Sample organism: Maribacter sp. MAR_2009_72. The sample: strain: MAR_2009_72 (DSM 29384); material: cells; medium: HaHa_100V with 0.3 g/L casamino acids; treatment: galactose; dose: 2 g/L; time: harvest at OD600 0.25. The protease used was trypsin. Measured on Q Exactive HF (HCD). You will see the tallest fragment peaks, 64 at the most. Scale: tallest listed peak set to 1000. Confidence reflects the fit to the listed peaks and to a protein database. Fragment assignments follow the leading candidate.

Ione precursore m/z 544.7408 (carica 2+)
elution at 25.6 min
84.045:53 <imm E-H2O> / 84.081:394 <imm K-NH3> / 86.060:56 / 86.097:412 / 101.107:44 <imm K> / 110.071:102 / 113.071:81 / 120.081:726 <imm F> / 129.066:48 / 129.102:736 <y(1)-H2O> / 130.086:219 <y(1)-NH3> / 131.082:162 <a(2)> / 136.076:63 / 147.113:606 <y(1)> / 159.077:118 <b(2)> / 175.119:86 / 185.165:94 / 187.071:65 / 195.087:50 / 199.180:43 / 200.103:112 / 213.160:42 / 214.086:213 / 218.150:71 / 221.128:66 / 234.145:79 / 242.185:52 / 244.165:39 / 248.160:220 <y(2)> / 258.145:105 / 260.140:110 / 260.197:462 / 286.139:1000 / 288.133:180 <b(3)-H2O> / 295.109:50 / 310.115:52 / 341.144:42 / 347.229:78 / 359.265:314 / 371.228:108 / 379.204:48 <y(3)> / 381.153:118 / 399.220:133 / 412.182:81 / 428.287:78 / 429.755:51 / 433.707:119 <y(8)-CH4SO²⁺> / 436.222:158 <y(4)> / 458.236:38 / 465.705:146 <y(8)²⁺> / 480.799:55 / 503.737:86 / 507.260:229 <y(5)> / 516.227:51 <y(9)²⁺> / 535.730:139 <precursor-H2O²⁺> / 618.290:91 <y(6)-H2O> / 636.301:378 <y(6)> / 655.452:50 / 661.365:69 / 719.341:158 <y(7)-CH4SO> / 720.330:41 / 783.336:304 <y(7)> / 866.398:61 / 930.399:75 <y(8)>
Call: GTFM(+15.99)EAGMTK - 99%
Modified residues: oxidation on M4
Precursor error: -0.7 ppm
Share of listed intensity explained: 52%
Bonds covered: 9 of 9
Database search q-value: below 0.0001
Observed mass: 1087.467 Da